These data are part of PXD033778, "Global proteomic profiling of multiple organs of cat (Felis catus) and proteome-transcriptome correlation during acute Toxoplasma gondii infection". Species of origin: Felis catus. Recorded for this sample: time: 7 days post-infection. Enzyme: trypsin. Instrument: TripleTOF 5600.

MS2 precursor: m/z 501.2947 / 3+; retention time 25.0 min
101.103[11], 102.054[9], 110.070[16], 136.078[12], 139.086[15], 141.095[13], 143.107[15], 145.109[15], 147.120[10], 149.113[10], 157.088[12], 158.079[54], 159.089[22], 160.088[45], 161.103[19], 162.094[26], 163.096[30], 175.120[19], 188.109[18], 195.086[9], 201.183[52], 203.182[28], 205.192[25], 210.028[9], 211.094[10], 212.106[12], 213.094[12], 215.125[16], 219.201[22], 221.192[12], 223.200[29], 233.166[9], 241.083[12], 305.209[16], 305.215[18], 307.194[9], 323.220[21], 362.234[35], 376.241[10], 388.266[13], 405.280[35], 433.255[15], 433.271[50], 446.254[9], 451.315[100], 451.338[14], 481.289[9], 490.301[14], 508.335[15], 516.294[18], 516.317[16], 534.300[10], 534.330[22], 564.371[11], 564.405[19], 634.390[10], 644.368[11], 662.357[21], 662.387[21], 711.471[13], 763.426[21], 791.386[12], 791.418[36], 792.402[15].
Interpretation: (+304.21)-GATQEFIK(+304.21) (confident)
Elemental formula: C54[13C]14H112N16[15N]2O19
Precursor error: -9.2 ppm
Explained intensity: 32%
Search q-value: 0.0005
Protein: Pregnancy zone protein-like (PZP, A0ABI7YCX2)
Neutral mass: 1500.862 Da
Identified fragments: [(451.315, "y1"), (564.405, "y2"), (711.471, "y3"), (362.234, "b1"), (433.271, "b2"), (534.330, "b3"), (662.387, "b4"), (791.418, "b5"), (516.317, "b3-H2O"), (644.368, "b4-H2O"), (405.280, "a2"), (763.426, "a5"), (102.054, "imm(E)"), (305.215, "whole tag")]